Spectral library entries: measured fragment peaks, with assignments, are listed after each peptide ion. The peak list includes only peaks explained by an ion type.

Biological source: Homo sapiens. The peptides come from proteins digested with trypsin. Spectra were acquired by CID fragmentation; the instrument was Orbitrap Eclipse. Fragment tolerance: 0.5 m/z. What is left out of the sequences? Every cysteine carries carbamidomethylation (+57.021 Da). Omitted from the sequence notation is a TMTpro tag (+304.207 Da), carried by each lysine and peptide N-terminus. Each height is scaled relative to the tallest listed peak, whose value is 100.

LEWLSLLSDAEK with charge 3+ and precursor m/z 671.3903
418.3 [2%] b1
451.3 [46%] y1
452.3 [7%] y1 M+1
483.9 [2%] y6(2+)
514.9 [25%] b6-H2O(2+)
523.9 [13%] b6(2+)
562.4 [3%] y2-H2O
580.4 [100%] y2 or b7(2+)
615.0 [6%] b8-H2O(2+)
623.9 [29%] b8(2+)
651.4 [11%] y3
652.4 [3%] y3 M+1
681.5 [7%] b9(2+)
708.0 [6%] b10-H2O(2+)
717.0 [62%] b10(2+)
766.4 [9%] y4
767.4 [2%] y4 M+1
772.5 [4%] b11-H2O(2+)
781.6 [34%] b11(2+)
835.5 [3%] y5-H2O
846.6 [8%] b4
847.6 [2%] b4 M+1
853.5 [12%] y5
854.5 [3%] y5 M+1
915.5 [3%] b5-H2O
933.5 [4%] b5
1046.6 [8%] b6
1047.6 [3%] b6 M+1
1159.7 [7%] b7
1160.7 [3%] b7 M+1
1246.8 [2%] b8
1361.8 [2%] b9
Probability correct: 99%